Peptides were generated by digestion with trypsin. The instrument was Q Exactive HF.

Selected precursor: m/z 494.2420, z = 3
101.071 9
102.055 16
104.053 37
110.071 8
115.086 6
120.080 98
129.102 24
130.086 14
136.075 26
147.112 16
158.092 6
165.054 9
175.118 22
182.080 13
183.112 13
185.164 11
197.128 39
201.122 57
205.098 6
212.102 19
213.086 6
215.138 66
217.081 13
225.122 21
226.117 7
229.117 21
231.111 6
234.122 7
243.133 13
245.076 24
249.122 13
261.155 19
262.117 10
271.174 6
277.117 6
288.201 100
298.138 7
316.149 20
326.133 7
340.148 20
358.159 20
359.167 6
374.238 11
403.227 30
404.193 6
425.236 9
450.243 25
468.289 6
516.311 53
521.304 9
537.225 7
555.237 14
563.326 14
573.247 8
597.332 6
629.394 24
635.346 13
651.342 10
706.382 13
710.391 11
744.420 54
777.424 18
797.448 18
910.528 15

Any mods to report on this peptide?
None to report.

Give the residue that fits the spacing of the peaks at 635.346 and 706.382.
Gap of 71.036 observed, consistent with residue mass 71.037 for alanine (A).

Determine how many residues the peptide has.
Its length is 13 residues.

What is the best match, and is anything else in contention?
EDVQTMAANFLNK, probability 0.99

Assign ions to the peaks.
y1 147.112, y2 261.155, y3 374.238, y4 521.304, y5 635.346, y6 706.382, y7 777.424, b2 245.076, b5 573.247, y1-H2O 129.102, y1-NH3 130.086, b3-H2O 326.133, b5-H2O 555.237, a1 102.055, a2 217.081, a3 316.149, internal AANF 404.193, Imm-Q 101.071, Imm-M 104.053, Imm-F 120.080

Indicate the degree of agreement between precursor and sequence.
That is an error of +0.9 ppm, since the calculated m/z is 494.2415.

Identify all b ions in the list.
b2 and b5.

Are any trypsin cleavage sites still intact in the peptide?
No, none.

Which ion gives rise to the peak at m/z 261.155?
The peak at m/z 261.155 comes from y2, that is, the last 2 residues (NK), charge 1+.